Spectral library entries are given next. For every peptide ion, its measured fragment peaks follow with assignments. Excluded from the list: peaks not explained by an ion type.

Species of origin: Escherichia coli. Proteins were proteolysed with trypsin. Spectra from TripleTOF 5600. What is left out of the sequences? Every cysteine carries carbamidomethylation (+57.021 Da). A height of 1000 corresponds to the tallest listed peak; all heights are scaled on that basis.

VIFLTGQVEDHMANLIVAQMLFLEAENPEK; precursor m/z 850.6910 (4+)
mz 1668.856 intensity 943 = b15+
mz 1555.760 intensity 514 = b14+
mz 1441.698 intensity 114 = b13+
mz 1320.668 intensity 171 = y11+
mz 1106.089 intensity 244 = b20++
mz 1076.538 intensity 528 = y9+
mz 976.535 intensity 230 = b18++
mz 941.017 intensity 360 = b17++
mz 929.454 intensity 855 = y8+
mz 912.432 intensity 186 = y8-NH3+
mz 891.485 intensity 186 = b16++
mz 816.372 intensity 627 = y7+
mz 687.340 intensity 1000 = y6+
mz 616.296 intensity 399 = y5+
mz 599.279 intensity 186 = y5-NH3+
mz 487.260 intensity 627 = y4+
mz 473.323 intensity 244 = b4+
mz 373.203 intensity 399 = y3+
mz 360.223 intensity 285 = b3+
mz 261.160 intensity 286 = internal IF
mz 213.157 intensity 399 = b2+
mz 185.164 intensity 627 = a2+
Conf.: 99%

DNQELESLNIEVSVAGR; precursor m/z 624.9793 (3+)
mz 1144.650 intensity 135 = y11+
mz 1043.470 intensity 200 = b9+
mz 830.466 intensity 354 = y8+
mz 717.375 intensity 533 = y7+
mz 699.390 intensity 454 = y7-H2O+
mz 588.341 intensity 1000 = y6+
mz 583.245 intensity 267 = b5-NH3+
mz 489.283 intensity 933 = y5+
mz 487.172 intensity 333 = b4+
mz 358.132 intensity 285 = b3+
mz 175.121 intensity 600 = y1+
mz 158.089 intensity 485 = y1-NH3+
mz 86.094 intensity 400 = immonium L/I
Conf.: 99%

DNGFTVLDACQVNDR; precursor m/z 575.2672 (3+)
mz 1090.491 intensity 329 = y9+
mz 977.393 intensity 382 = y8+
mz 862.390 intensity 540 = b8+
mz 844.375 intensity 264 = b8-H2O+
mz 791.348 intensity 525 = y6+
mz 634.291 intensity 264 = b6+
mz 631.309 intensity 631 = y5+
mz 616.270 intensity 368 = b6-H2O+
mz 595.292 intensity 210 = y10++
mz 517.203 intensity 263 = b5-H2O+
mz 503.249 intensity 1000 = y4+
mz 404.192 intensity 673 = y3+
mz 396.182 intensity 159 = y6++
mz 388.165 intensity 212 = internal CQV
mz 229.118 intensity 159 = internal LD
mz 175.116 intensity 329 = y1+
mz 120.081 intensity 210 = immonium F
Conf.: 90%